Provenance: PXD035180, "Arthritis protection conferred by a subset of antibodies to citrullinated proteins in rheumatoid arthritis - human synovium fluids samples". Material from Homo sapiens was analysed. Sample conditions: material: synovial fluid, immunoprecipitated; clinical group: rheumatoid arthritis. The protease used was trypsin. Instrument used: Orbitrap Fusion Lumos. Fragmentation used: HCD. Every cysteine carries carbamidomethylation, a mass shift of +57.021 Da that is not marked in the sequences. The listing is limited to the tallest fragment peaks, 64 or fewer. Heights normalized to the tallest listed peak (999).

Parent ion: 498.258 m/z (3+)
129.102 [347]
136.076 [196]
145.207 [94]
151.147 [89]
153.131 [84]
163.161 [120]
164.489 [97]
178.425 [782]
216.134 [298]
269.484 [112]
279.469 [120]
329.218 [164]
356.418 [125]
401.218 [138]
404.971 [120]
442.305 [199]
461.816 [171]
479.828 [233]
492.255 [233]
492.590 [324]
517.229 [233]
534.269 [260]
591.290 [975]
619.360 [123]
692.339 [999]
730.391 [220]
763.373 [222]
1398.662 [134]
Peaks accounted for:
y6: 692.339
y5: 591.290
prec-H2O+++ isotope: 492.590
b2: 216.134
y4: 534.269
y9-H2O++: 517.229
prec-H2O+++: 492.255
y7: 763.373
b6: 730.391
b4: 442.305
b3: 329.218
b7++: 401.218
Peptide call: SKLICQATGFS(fo)PR
Certainty: probable, 85%
Lower-ranked matches: another sequence or form [unlikely, 15%]
Molecular formula: C64H105N19O20S | Calculated mass: 1491.7504 Da | Cleavages seen: 7 of 12 | Observed mass: 1491.752 Da